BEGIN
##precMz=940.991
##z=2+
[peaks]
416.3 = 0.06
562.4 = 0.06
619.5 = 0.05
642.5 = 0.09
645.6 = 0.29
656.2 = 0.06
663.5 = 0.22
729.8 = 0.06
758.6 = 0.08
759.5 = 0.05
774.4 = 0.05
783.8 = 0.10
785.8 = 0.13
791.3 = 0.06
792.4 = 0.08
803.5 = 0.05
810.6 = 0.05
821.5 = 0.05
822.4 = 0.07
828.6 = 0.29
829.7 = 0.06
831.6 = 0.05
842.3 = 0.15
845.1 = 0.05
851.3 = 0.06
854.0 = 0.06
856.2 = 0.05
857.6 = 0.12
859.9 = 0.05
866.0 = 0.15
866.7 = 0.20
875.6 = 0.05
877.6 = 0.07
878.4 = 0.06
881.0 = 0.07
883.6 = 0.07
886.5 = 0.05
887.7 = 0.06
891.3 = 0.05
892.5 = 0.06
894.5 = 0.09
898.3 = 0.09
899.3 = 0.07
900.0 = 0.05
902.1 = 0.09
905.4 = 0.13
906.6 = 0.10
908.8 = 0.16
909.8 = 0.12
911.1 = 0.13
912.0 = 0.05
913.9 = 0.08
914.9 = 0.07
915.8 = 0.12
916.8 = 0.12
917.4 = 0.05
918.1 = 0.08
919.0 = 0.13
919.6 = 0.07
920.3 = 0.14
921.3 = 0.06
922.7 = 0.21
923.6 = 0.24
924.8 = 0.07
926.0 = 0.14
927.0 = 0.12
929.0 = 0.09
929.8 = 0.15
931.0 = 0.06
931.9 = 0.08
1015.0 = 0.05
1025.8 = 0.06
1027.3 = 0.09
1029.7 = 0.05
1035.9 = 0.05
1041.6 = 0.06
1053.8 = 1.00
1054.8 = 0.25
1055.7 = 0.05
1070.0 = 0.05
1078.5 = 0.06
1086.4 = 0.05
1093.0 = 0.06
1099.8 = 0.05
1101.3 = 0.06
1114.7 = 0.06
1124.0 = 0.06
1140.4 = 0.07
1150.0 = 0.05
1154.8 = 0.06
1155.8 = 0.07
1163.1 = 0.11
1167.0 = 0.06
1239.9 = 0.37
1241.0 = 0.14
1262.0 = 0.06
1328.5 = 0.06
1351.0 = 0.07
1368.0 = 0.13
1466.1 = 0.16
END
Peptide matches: {"VGDELQWPVVNDLPATK": "90%"}
Elemental formula: C85H133N21O27
Matched intensity: 26%
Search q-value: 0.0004
Matched peaks:
* 642.5 = b6
* 758.6 = y7
* 759.5 = y7 isotope
* 810.6 = b7-H2O
* 828.6 = b7
* 829.7 = b7 isotope
* 857.6 = y8
* 1053.8 = y10
* 1054.8 = y10 isotope
* 1239.9 = y11
* 1241.0 = y11 isotope
* 1368.0 = y12

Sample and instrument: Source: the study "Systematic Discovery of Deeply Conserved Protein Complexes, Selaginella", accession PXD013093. The sample was taken from Selaginella moellendorffii. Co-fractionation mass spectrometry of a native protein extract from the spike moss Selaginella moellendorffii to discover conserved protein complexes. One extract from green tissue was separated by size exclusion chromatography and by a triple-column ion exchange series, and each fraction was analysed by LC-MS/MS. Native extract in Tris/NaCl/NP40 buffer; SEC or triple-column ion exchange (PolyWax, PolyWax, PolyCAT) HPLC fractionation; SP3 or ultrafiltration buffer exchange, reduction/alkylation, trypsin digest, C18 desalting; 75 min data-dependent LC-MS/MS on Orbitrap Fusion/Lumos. Experimental condition: run type: fraction series; material: green tissue; extract: native protein extract, size exclusion chromatography; fraction: SEC fraction 12. Digestion protease: trypsin. The instrument used was Orbitrap Fusion Lumos. Expect fragment mass errors of up to 0.5 m/z.